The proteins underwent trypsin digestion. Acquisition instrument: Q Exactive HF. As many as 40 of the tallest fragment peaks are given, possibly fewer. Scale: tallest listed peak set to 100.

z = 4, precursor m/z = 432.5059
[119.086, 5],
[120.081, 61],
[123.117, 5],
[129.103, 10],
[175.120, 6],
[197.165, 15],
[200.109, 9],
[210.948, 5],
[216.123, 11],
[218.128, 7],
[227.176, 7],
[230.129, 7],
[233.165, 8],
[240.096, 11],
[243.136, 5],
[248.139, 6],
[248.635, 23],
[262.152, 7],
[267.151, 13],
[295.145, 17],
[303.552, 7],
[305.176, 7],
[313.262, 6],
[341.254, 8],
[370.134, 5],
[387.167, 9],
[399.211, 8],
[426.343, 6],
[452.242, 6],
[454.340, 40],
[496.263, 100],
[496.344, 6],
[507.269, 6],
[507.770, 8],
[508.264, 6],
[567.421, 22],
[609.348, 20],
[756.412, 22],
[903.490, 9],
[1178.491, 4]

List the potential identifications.
KVLLLEQFFLPHSR
Chance of being right: 99%

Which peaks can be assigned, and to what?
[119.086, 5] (none),
[120.081, 61] (imm F),
[123.117, 5] (none),
[129.103, 10] (none),
[175.120, 6] (y1),
[197.165, 15] (none),
[200.109, 9] (y3^2),
[210.948, 5] (none),
[216.123, 11] (none),
[218.128, 7] (none),
[227.176, 7] (int. LL),
[230.129, 7] (none),
[233.165, 8] (none),
[240.096, 11] (none),
[243.136, 5] (int. LE),
[248.139, 6] (none),
[248.635, 23] (y4^2),
[262.152, 7] (y2),
[267.151, 13] (int. FF-28),
[295.145, 17] (int. FF),
[303.552, 7] (none),
[305.176, 7] (y5^2),
[313.262, 6] (a3),
[341.254, 8] (b3),
[370.134, 5] (none),
[387.167, 9] (none),
[399.211, 8] (y3),
[426.343, 6] (a4),
[452.242, 6] (y7^2),
[454.340, 40] (b4),
[496.263, 100] (y4),
[496.344, 6] (none),
[507.269, 6] (y8-18^2),
[507.770, 8] (y8-17^2),
[508.264, 6] (none),
[567.421, 22] (b5),
[609.348, 20] (y5),
[756.412, 22] (y6),
[903.490, 9] (y7),
[1178.491, 4] (none)